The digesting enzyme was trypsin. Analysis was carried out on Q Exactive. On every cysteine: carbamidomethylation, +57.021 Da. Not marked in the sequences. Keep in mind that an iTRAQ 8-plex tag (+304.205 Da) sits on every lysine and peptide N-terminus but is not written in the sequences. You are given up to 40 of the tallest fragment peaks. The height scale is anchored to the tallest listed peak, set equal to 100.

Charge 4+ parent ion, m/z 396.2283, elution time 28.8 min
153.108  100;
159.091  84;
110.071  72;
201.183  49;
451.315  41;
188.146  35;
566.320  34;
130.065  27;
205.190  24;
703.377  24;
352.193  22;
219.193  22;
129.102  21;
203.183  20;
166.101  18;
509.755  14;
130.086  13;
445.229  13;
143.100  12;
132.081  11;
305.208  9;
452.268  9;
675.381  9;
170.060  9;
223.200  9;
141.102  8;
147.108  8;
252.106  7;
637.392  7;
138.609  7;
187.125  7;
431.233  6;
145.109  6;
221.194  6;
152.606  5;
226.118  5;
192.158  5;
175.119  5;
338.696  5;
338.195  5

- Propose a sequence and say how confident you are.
  FNHWELK (almost certain, 98%)

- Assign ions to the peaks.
  immonium H 110.071, immonium W 159.091, cleaved tag 305.208, b3++ 352.193, b4++ 445.229, y1 451.315, b5++ 509.755, b2 566.320, a3 675.381, b3 703.377

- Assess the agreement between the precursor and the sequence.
  Against the calculated m/z of 396.2304, the error is -5.3 ppm.